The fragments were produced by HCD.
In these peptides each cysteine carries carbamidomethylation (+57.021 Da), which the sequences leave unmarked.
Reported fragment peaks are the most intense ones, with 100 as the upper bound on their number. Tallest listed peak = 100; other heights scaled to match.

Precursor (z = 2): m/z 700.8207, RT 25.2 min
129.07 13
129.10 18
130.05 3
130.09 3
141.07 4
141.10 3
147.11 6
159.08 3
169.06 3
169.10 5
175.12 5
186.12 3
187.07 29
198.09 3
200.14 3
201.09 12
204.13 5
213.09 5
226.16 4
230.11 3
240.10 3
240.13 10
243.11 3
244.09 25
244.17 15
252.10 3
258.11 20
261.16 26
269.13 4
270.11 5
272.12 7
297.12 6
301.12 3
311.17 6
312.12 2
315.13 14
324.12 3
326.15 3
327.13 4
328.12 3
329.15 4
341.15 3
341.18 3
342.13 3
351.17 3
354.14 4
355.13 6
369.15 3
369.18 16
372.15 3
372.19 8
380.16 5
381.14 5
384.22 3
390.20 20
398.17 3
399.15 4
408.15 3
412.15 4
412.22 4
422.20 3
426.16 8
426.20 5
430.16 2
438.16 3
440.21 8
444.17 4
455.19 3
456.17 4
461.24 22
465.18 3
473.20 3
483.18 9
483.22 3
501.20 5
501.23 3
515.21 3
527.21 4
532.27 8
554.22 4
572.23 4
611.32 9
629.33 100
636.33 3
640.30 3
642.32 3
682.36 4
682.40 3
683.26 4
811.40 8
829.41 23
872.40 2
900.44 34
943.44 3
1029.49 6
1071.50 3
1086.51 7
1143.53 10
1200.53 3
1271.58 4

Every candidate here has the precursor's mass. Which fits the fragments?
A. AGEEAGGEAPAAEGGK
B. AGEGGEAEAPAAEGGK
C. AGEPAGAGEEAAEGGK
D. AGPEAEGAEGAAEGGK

Option B: AGEGGEAEAPAAEGGK.

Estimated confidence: very high
Peak annotations: 147.11 = y1 | 204.13 = y2 | 261.16 = y3 | 390.20 = y4 | 461.24 = y5 | 532.27 = y6 | 629.33 = y7 | 829.41 = y9 | 900.44 = y10 | 1029.49 = y11 | 1086.51 = y12 | 1143.53 = y13 | 129.07 = b2 | 258.11 = b3 | 315.13 = b4 | 372.15 = b5 | 501.20 = b6 | 572.23 = b7 | 129.10 = y1-H2O | 130.09 = y1-NH3 | 186.12 = y2-H2O | 372.19 = y4-H2O | 611.32 = y7-H2O | 682.36 = y8-H2O | 811.40 = y9-H2O | 240.10 = b3-H2O | 297.12 = b4-H2O | 354.14 = b5-H2O | 483.18 = b6-H2O | 554.22 = b7-H2O | 230.11 = a3 | 473.20 = a6 | 141.10 = internal AP-CO | 159.08 = internal GE-CO | 169.06 = internal GE-H2O | 169.10 = internal AP | 187.07 = internal GE | 201.09 = internal EA | 240.13 = internal APA | 244.09 = internal GEG | 272.12 = internal AEA | 301.12 = internal GEGG | 311.17 = internal APAA | 329.15 = internal AAEG | 369.18 = internal AEAP | 426.20 = internal PAAEG | 483.22 = internal PAAEGG